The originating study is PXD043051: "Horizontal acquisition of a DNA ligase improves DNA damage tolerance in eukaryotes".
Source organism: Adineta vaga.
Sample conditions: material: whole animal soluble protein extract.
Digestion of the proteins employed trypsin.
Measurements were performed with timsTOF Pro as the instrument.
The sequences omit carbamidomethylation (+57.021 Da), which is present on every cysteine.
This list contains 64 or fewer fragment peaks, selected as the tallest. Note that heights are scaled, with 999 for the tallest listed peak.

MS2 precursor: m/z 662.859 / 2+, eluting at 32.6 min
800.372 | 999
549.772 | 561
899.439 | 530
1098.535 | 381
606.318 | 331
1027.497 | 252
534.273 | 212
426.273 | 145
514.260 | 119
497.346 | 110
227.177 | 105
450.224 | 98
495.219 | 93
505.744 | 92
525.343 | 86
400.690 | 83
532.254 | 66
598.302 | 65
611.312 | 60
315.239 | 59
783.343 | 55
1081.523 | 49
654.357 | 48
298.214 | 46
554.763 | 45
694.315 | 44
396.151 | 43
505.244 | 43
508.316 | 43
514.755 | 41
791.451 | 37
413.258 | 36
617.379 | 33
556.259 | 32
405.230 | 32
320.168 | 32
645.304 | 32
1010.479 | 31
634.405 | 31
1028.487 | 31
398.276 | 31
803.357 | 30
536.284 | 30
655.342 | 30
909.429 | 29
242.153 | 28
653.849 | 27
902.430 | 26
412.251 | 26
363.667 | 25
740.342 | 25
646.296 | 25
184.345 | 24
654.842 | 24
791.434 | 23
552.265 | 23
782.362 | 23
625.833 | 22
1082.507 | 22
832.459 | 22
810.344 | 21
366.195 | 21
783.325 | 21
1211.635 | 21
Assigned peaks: 227.177 [b2], 298.214 [b3], 396.151 [int(HEE)], 398.276 [a4], 400.690 [y6(2+)], 405.230 [y3], 426.273 [b4], 450.224 [y7(2+)], 495.219 [int(VHEE)], 497.346 [a5], 505.244 [y8-H2O(2+)], 505.744 [y8-NH3(2+)], 508.316 [b5-NH3], 514.260 [y8(2+)], 525.343 [b5], 534.273 [y4], 549.772 [y9(2+)], 606.318 [y10(2+)], 645.304 [y5-H2O], 646.296 [y5-NH3], 653.849 [precursor-H2O(2+)], 782.362 [y6-H2O], 783.343 [y6-NH3], 791.434 [b7], 800.372 [y6], 899.439 [y7], 1010.479 [y8-NH3], 1027.497 [y8], 1081.523 [y9-NH3], 1098.535 [y9], 1211.635 [y10]
Call: LLAQVHEEVMR 0.99
Mods: none | Chemical formula: C57H97N17O17S | Share of listed intensity explained: 81% | Bond coverage: 7 of 10 | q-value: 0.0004 | Neutral mass: 1323.703 Da